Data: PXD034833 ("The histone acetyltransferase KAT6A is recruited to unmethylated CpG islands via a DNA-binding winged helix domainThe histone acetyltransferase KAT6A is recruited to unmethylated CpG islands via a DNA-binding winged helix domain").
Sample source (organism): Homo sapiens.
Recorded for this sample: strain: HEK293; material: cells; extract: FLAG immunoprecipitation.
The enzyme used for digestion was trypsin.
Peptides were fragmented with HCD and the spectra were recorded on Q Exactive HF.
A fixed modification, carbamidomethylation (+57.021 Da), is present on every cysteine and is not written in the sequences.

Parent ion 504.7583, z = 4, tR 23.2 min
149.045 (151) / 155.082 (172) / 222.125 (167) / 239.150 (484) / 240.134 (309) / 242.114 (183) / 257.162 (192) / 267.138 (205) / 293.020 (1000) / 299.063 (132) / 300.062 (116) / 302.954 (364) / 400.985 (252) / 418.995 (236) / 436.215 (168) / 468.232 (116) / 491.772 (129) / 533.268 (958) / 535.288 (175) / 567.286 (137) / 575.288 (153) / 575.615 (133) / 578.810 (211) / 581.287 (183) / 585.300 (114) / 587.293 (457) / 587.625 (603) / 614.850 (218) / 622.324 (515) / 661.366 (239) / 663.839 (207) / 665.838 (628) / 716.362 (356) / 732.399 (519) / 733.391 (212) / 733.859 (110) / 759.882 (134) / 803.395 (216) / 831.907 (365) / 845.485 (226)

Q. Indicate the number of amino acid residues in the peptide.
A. It has 20 residues.

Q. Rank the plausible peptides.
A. KQPGSSTSSSSHLAKPSSSR
Posterior probability: 0.99

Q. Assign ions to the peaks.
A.
155.082: int. PG
239.150: b2-H2O
240.134: b2-NH3
242.114: int. PGS
257.162: b2
267.138: y5++
436.215: y4
491.772: y9++
533.268: y5
535.288: y10++
567.286: b6-H2O
578.810: y11++
585.300: b6
587.293: y18+++
587.625: y18+++ iso1
622.324: y12++
661.366: y6
665.838: y13++
716.362: y14++
732.399: y7
733.859: b15-NH3++
759.882: y15++
803.395: y16++
831.907: y17++
845.485: y8

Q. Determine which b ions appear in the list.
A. b2 and b6.

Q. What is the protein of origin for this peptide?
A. ORC ubiquitin ligase 1 (OBI1, Q5W0B1), residues 300 to 319.

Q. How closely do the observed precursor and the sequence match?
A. Calculation gives m/z 504.7581, hence an error of +0.4 ppm.